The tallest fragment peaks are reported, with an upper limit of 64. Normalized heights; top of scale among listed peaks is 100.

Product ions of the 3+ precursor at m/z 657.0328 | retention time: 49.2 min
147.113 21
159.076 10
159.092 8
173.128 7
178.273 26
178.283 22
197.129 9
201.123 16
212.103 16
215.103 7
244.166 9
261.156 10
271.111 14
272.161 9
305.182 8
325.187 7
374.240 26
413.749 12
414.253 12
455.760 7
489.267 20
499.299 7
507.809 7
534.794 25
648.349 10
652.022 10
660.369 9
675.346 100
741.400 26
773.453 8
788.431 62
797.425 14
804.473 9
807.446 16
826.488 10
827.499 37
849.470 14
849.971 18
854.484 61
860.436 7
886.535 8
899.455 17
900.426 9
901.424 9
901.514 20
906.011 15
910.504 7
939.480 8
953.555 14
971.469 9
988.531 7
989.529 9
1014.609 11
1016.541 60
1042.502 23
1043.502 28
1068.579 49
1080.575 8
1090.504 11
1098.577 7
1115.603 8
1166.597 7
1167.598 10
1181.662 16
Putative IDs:
#1 SAIARQGGLVDLLWDGGLK (99%)
Chemical formula: C88H145N25O26
Calculated monoisotopic mass: 1968.0793 Da
Precursor error: -1.4 ppm
Cleavages seen: 12 of 18
Neutral mass: 1968.077 Da
Ion assignments: {"147.113": "y1", "159.076": "b2", "159.092": "Imm-W", "215.103": "int(VD)", "244.166": "a3", "272.161": "b3", "325.187": "b4-H2O", "374.240": "y4", "489.267": "y5", "499.299": "b5", "534.794": "b11^2", "675.346": "y6", "741.400": "b8", "788.431": "y7", "826.488": "a9", "849.470": "y16^2", "849.971": "y16^2+i", "854.484": "b9", "901.514": "y8", "906.011": "y17^2", "953.555": "b10", "1016.541": "y9", "1068.579": "b11", "1098.577": "y10-NH3", "1115.603": "y10", "1181.662": "b12"}

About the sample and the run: Organisms in this study: Homo sapiens and Mus musculus. Sample conditions: genotype: JMJD5 catalytically dead mutant. Protein digestion was performed with trypsin. Instrument used: Orbitrap Fusion Lumos. Fragmentation used: HCD.